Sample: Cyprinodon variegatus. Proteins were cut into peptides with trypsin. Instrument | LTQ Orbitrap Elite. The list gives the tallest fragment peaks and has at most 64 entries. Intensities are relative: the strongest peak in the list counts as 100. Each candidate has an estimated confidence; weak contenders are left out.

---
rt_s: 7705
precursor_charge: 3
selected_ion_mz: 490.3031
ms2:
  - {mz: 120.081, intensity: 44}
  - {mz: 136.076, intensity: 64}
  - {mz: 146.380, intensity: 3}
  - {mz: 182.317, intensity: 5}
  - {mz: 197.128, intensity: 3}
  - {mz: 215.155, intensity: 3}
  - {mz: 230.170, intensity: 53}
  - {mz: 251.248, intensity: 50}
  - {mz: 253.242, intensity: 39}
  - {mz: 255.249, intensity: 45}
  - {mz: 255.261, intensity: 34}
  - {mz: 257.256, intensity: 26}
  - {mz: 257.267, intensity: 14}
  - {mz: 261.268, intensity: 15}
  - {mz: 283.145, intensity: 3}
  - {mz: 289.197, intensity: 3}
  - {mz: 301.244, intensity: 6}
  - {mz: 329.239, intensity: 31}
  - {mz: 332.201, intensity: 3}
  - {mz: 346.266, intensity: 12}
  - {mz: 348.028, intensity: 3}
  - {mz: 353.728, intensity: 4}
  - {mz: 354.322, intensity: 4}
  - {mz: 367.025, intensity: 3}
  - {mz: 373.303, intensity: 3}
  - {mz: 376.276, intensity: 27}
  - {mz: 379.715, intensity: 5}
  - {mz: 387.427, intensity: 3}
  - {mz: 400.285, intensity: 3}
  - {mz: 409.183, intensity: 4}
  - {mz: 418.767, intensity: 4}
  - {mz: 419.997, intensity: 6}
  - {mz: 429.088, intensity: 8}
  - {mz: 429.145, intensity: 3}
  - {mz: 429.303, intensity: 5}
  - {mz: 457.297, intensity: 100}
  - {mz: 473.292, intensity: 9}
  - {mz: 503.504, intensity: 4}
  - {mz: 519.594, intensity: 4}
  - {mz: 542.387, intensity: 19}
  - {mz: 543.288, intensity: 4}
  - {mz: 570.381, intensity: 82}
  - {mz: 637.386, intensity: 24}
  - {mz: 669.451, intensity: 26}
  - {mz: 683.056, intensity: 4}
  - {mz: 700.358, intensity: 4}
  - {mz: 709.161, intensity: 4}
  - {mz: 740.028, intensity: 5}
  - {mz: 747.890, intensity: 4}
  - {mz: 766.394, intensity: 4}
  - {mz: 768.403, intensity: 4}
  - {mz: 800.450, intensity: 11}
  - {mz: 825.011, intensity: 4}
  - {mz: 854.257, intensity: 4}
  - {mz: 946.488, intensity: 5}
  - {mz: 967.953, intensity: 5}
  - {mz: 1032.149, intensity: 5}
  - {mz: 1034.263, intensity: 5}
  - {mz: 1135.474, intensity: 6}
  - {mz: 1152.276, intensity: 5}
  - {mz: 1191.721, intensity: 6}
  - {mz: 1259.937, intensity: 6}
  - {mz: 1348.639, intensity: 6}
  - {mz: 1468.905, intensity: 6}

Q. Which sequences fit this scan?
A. [TMT6plex]-VQLVYFNK[TMT6plex] [confident]

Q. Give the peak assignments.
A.
mz,ion
376.276,y1+
637.386,y3+
800.450,y4+
329.239,b1+
457.297,b2+
570.381,b3+
669.451,b4+
473.292,y2-NH3+
301.244,a1+
429.303,a2+
542.387,a3+
120.081,imm(F)
136.076,imm(Y)
230.170,whole tag

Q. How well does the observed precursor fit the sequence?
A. Expected m/z 490.3025; deviation +1.3 ppm.

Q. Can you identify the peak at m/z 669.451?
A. At m/z 669.451: b4+, corresponding to the first 4 residues (VQLV), charge 1+.